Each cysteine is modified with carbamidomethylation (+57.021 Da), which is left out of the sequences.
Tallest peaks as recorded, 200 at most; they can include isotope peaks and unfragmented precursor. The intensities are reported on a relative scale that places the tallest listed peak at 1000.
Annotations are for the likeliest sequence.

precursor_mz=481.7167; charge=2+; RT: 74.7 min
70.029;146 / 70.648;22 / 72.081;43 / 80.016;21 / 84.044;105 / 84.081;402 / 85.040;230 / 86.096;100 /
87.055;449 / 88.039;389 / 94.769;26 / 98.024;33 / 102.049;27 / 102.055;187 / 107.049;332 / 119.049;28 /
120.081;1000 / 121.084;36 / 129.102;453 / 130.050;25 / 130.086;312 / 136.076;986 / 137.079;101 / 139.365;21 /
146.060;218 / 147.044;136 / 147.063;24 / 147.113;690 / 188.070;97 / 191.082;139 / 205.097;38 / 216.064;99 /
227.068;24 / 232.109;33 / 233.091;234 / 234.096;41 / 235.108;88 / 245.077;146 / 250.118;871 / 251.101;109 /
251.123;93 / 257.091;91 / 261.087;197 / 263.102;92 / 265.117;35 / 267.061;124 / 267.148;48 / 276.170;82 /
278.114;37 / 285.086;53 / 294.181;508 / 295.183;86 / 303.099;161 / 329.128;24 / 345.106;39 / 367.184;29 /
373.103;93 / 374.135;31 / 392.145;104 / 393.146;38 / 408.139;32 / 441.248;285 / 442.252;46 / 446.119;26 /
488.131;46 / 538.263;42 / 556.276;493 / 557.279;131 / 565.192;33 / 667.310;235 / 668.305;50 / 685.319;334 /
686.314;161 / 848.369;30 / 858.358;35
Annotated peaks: 147.113 is y1 | 294.181 is y2 | 441.248 is y3 | 556.276 is y4 | 685.319 is y5 | 278.114 is b2 | 129.102 is y1-H2O | 130.086 is y1-NH3 | 276.170 is y2-H2O | 538.263 is y4-H2O | 667.310 is y5-H2O | 261.087 is b2-NH3 | 87.055 is a1 | 250.118 is a2 | 227.068 is internal ED-H2O | 235.108 is internal DF-CO | 245.077 is internal ED | 263.102 is internal DF | 374.135 is internal EDF-H2O | 392.145 is internal EDF | 408.139 is internal YED | 84.044 is imm. E-H2O | 84.081 is imm. K-NH3 | 88.039 is imm. D | 102.055 is imm. E | 120.081 is imm. F | 136.076 is imm. Y | 121.084 is imm. F 13C | 137.079 is imm. Y 13C | 251.123 is a2 13C | 295.183 is y2 13C | 393.146 is internal EDF 13C | 442.252 is y3 13C | 557.279 is y4 13C
Best candidate: NYEDFFK
Probability: 99%
Mods: none
Chemical formula: C46H59N9O14
Monoisotopic mass: 961.4181 Da
Bonds covered: 5 of 6
Precursor neutral mass: 961.419 Da
Order not shown by the fragments: N1-Y2

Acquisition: Proteins were subjected to digestion with trypsin.